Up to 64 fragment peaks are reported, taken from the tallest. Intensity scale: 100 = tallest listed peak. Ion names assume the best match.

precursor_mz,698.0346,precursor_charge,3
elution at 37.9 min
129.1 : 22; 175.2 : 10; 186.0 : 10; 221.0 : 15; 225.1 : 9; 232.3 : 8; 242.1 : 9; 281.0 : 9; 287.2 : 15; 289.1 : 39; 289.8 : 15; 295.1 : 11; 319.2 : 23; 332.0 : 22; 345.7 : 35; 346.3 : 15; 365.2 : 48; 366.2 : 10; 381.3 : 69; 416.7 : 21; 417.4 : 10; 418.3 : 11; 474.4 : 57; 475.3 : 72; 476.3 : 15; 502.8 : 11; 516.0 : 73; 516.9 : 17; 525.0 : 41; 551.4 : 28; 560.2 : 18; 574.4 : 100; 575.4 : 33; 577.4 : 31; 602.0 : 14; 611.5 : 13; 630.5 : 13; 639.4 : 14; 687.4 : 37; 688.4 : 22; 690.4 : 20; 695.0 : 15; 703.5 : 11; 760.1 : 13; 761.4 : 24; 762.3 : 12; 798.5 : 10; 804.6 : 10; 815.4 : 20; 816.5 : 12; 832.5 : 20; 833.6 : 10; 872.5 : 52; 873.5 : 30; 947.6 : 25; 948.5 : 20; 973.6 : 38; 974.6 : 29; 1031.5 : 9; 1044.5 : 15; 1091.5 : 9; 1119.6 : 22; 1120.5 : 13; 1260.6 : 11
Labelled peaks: 175.2 y1 +R | 319.2 y3 +SG | 418.3 y4 +V | 475.3 y5 +G | 574.4 y6 +V | 687.4 y7 +I | 872.5 y9 +GQ | 973.6 y10 +T | 1044.5 y11 +A | 365.2 b3 +RAH | 577.4 b5 +PD | 289.1 b5++ | 690.4 b6 +L | 345.7 b6++ | 761.4 b7 +A | 381.3 b7++ | 832.5 b8 +A | 416.7 b8++ | 947.6 b9 +D | 474.4 b9++ | 525.0 b10++ +T | 1119.6 b11 +A | 639.4 b13++ +TG | 703.5 b14++ +Q | 760.1 b15++ +I | 798.5 y8-NH3 | 1031.5 b10-NH3 | 516.0 b10-H2O++ | 551.4 b11-H2O++ | 602.0 b12-H2O++ | 630.5 b13-H2O++ | 129.1 a1 | 560.2 b11++ or b5-NH3 | 815.4 y8 or b8-NH3 | 1260.6 y13 or b13-NH3 | 366.2 b3 isotope | 476.3 y5 isotope | 575.4 y6 isotope | 688.4 y7 isotope | 762.3 b7 isotope | 833.6 b8 isotope | 873.5 y9 isotope | 974.6 y10 isotope | 1120.5 b11 isotope
Matches:
* RAHPDLAADTATGQIVGVSGR - 0.99
Mods: none; Chemical formula: C87H146N30O30; Mass error: -0.1 ppm; Explained intensity: 83%; Measured neutral mass: 2091.082 Da; Order taken from the database: R1-H3, P4-D5, S19-G20

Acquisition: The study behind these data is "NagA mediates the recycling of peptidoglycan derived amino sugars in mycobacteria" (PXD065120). Sample organism: Mycolicibacterium smegmatis. Cells grown in 7H9 to OD600 0.8, lysed by lysozyme, bead-beating and sonication; proteins run briefly on SDS-PAGE, in-gel trypsin digestion; nanoLC on Orbitrap Fusion, HCD, label-free. Sample conditions: material: whole cells; medium: Middlebrook 7H9; time: mid-exponential phase (OD600 0.8); genotype: wild type. Digest: trypsin. Source instrument: Orbitrap Fusion. Low-resolution MS/MS; allow 0.5 m/z on fragment masses.